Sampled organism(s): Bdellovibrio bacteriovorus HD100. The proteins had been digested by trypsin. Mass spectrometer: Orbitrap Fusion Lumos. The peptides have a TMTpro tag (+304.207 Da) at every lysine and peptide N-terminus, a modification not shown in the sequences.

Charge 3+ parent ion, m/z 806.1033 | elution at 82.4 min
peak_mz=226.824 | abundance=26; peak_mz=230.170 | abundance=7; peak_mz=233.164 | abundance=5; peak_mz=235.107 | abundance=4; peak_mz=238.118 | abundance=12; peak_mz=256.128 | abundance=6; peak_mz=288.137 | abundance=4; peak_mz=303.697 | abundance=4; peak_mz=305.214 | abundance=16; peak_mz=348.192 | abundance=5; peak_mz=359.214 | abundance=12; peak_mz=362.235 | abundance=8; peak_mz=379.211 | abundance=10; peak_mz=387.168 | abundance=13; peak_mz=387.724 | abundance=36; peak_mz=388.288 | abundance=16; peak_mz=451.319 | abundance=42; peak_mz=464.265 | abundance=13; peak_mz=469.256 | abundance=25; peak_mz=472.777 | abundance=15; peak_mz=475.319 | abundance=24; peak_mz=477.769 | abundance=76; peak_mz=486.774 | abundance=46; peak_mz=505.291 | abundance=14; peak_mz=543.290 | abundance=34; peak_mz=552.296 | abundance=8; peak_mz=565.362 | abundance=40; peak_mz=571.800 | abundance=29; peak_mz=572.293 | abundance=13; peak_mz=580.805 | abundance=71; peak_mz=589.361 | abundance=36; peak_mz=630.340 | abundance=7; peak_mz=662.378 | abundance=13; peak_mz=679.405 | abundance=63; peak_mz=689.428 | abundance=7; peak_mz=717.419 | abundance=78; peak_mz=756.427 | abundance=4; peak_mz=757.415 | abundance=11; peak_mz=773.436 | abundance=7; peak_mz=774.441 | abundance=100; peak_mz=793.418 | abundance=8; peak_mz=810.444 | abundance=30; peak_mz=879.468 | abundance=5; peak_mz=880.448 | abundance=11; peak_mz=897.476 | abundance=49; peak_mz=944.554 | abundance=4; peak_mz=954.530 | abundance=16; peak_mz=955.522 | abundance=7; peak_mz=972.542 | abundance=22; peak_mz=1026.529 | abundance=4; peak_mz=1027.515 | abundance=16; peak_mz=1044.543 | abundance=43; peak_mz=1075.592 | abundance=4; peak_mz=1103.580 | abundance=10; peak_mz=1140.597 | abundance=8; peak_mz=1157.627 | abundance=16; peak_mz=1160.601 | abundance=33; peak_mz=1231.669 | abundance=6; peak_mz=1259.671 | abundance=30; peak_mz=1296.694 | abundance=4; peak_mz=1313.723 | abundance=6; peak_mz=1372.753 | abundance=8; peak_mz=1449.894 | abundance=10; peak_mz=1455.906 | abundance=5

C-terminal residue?
Lysine, written K.

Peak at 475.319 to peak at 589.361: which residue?
The spacing of 114.042 matches asparagine (N), whose residue mass is 114.043.

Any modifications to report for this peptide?
No, none.

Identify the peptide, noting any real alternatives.
GINQGPTMGVIFSMNNK
Chance of being right: 0.99

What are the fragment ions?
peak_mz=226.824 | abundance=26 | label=unknown; peak_mz=230.170 | abundance=7 | label=unknown; peak_mz=233.164 | abundance=5 | label=unknown; peak_mz=235.107 | abundance=4 | label=internal FS; peak_mz=238.118 | abundance=12 | label=internal GPT-H2O; peak_mz=256.128 | abundance=6 | label=internal GPT; peak_mz=288.137 | abundance=4 | label=internal MGV; peak_mz=303.697 | abundance=4 | label=unknown; peak_mz=305.214 | abundance=16 | label=intact tag; peak_mz=348.192 | abundance=5 | label=internal IFS; peak_mz=359.214 | abundance=12 | label=unknown; peak_mz=362.235 | abundance=8 | label=b1; peak_mz=379.211 | abundance=10 | label=unknown; peak_mz=387.168 | abundance=13 | label=internal GPTM; peak_mz=387.724 | abundance=36 | label=unknown; peak_mz=388.288 | abundance=16 | label=unknown; peak_mz=451.319 | abundance=42 | label=y1; peak_mz=464.265 | abundance=13 | label=unknown; peak_mz=469.256 | abundance=25 | label=unknown; peak_mz=472.777 | abundance=15 | label=unknown; peak_mz=475.319 | abundance=24 | label=b2; peak_mz=477.769 | abundance=76 | label=unknown; peak_mz=486.774 | abundance=46 | label=unknown; peak_mz=505.291 | abundance=14 | label=unknown; peak_mz=543.290 | abundance=34 | label=unknown; peak_mz=552.296 | abundance=8 | label=unknown; peak_mz=565.362 | abundance=40 | label=y2; peak_mz=571.800 | abundance=29 | label=unknown; peak_mz=572.293 | abundance=13 | label=unknown; peak_mz=580.805 | abundance=71 | label=unknown; peak_mz=589.361 | abundance=36 | label=b3; peak_mz=630.340 | abundance=7 | label=unknown; peak_mz=662.378 | abundance=13 | label=y3-NH3; peak_mz=679.405 | abundance=63 | label=y3; peak_mz=689.428 | abundance=7 | label=a4; peak_mz=717.419 | abundance=78 | label=b4; peak_mz=756.427 | abundance=4 | label=b5-H2O; peak_mz=757.415 | abundance=11 | label=b5-NH3; peak_mz=773.436 | abundance=7 | label=unknown; peak_mz=774.441 | abundance=100 | label=b5; peak_mz=793.418 | abundance=8 | label=y4-NH3; peak_mz=810.444 | abundance=30 | label=y4; peak_mz=879.468 | abundance=5 | label=y5-H2O; peak_mz=880.448 | abundance=11 | label=y5-NH3; peak_mz=897.476 | abundance=49 | label=y5; peak_mz=944.554 | abundance=4 | label=unknown; peak_mz=954.530 | abundance=16 | label=b7-H2O; peak_mz=955.522 | abundance=7 | label=b7-NH3; peak_mz=972.542 | abundance=22 | label=b7; peak_mz=1026.529 | abundance=4 | label=y6-H2O; peak_mz=1027.515 | abundance=16 | label=y6-NH3; peak_mz=1044.543 | abundance=43 | label=y6; peak_mz=1075.592 | abundance=4 | label=a8; peak_mz=1103.580 | abundance=10 | label=b8; peak_mz=1140.597 | abundance=8 | label=y7-NH3; peak_mz=1157.627 | abundance=16 | label=y7; peak_mz=1160.601 | abundance=33 | label=b9; peak_mz=1231.669 | abundance=6 | label=a10; peak_mz=1259.671 | abundance=30 | label=b10; peak_mz=1296.694 | abundance=4 | label=y9-NH3; peak_mz=1313.723 | abundance=6 | label=y9; peak_mz=1372.753 | abundance=8 | label=b11; peak_mz=1449.894 | abundance=10 | label=unknown; peak_mz=1455.906 | abundance=5 | label=unknown

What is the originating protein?
ABC-type transport system involved in gliding motility (gldG, Q6MP41), residues 332 to 348.

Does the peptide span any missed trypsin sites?
Count: 0.